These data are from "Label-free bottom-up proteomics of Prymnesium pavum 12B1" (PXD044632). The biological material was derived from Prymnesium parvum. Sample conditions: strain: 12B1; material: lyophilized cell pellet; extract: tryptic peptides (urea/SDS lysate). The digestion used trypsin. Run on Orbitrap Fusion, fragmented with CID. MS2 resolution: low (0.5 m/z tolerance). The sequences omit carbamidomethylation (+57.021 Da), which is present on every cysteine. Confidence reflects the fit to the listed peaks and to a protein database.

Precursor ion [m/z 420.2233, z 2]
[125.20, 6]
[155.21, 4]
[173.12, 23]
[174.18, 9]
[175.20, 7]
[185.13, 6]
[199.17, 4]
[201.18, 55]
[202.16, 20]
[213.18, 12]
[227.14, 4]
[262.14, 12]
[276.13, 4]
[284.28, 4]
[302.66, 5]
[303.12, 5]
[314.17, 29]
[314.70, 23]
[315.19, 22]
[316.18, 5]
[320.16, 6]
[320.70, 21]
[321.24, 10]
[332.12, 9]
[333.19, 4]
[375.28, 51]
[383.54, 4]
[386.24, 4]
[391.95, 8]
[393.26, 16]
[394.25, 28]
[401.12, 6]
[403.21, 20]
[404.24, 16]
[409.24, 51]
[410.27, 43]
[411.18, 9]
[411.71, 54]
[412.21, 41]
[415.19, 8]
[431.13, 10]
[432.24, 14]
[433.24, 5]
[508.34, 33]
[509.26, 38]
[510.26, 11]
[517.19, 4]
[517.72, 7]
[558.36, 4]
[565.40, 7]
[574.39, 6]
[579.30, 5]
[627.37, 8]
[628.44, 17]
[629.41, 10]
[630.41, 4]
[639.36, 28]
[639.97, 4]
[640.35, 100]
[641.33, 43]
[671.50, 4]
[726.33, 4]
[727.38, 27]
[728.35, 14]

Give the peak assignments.
y(2) +SR (262.14), y(3) +F (409.24), y(4) +V (508.34), y(5) +M (639.36), y(5)^2 (320.16), y(6) +S (726.33), b(2) +LS (201.18), b(3) +M (332.12), b(4) +V (431.13), b(3)-18 (314.17), a(2) (173.12), prec-18^2 (411.71), prec-17^2 (412.21)

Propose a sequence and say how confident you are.
LSMVFSR, 0.99

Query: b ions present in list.
b2, b3 and b4.

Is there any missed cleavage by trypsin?
Count: 0.